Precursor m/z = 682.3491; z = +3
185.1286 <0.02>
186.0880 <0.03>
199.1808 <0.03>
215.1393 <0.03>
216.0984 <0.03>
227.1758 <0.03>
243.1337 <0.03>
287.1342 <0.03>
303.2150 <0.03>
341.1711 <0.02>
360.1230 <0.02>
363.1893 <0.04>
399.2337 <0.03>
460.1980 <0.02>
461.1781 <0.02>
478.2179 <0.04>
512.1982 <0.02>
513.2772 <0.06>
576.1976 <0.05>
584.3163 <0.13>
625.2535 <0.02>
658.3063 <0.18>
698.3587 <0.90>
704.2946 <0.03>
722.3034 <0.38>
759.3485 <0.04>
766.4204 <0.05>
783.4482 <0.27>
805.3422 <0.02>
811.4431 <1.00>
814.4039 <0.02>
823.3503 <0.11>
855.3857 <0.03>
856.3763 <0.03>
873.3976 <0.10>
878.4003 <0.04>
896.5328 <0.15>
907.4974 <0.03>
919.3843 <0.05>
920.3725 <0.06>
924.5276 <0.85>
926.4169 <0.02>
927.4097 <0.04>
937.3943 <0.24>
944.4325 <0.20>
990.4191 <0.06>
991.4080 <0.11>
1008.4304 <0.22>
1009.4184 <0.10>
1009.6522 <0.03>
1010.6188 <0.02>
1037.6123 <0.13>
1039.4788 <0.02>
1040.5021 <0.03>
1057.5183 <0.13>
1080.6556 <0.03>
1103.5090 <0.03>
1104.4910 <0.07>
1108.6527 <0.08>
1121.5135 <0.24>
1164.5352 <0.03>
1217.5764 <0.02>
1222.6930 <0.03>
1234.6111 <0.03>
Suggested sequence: RIENANILIANTPM[Oxidation]DTDK (confidence 0.50) / RLENANILIANTPM[Oxidation]DTDK (confidence 0.50)
Leucine and isoleucine cannot be told apart here.
What each peak is for the leading candidate:
- 363.1893: y3
- 478.2179: y4
- 625.2535: y5
- 722.3034: y6
- 823.3503: y7
- 937.3943: y8
- 1008.4304: y9
- 1121.5135: y10
- 1234.6111: y11
- 399.2337: b3
- 513.2772: b4
- 584.3163: b5
- 698.3587: b6
- 811.4431: b7
- 924.5276: b8
- 1037.6123: b9
- 1108.6527: b10
- 1222.6930: b11
- 658.3063: y6-CH4SO
- 704.2946: y6-H2O
- 759.3485: y7-CH4SO
- 805.3422: y7-H2O
- 873.3976: y8-CH4SO
- 919.3843: y8-H2O
- 920.3725: y8-NH3
- 944.4325: y9-CH4SO
- 990.4191: y9-H2O
- 991.4080: y9-NH3
- 1057.5183: y10-CH4SO
- 1103.5090: y10-H2O
- 1104.4910: y10-NH3
- 1217.5764: y11-NH3
- 341.1711: b6-NH3(2+)
- 907.4974: b8-NH3
- 783.4482: a7
- 896.5328: a8
- 1080.6556: a10
- 185.1286: internal IA
- 186.0880: internal NA
- 199.1808: internal IL-CO
- 215.1393: internal IE-CO
- 216.0984: internal NT
- 227.1758: internal IL
- 243.1337: internal IE
- 287.1342: internal ANT
- 360.1230: internal PM[Oxidation]D
- 576.1976: internal PM[Oxidation]DTD

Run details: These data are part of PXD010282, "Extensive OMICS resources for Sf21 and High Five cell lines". The study covers Spodoptera frugiperda and Trichoplusia ni. Conditions of this sample: strain: High Five; material: cells; extract: tryptic peptides, high pH reversed-phase prefractionated; method: MaxQuant Andromeda peak list, HCD FTMS. The protease here was trypsin. The software merged each recognised isotope cluster into one peak at charge 1.